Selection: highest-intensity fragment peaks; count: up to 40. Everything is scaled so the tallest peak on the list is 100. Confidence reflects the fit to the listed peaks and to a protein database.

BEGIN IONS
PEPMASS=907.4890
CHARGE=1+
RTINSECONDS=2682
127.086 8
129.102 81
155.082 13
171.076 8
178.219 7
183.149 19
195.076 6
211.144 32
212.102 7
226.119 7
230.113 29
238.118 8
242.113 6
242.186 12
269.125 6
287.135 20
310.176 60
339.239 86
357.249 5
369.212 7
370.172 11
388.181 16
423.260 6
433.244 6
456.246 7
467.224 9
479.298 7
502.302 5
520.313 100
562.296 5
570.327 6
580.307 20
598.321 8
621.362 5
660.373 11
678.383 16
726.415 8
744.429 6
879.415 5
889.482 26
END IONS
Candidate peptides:
1) TQGTPLKY - 0.99
Molecular formula: C41H66N10O13
Monoisotopic mass: 906.4811 Da
Mass error: +0.7 ppm
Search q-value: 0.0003
Neutral mass: 906.482 Da
Peak identities: 183.149 int PL-CO, 211.144 int PL, 230.113 b2, 242.186 int LK, 287.135 b3, 310.176 y2, 339.239 int PLK, 369.212 int GTPL, 370.172 b4-H2O, 388.181 b4, 423.260 y3, 467.224 b5-H2O, 502.302 y4-H2O, 520.313 y4, 570.327 a6, 580.307 b6-H2O, 598.321 b6, 621.362 y5, 660.373 y6-H2O, 678.383 y6, 726.415 b7, 889.482 prec-H2O

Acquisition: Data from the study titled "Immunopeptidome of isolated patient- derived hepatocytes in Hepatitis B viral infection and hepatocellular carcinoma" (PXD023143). Sample source (organism): Homo sapiens. The sample: extract: HLA-I bound peptides (immunoprecipitation). These are peptides measured without any protease digest. Spectra from Orbitrap Fusion Lumos, fragmentation method HCD.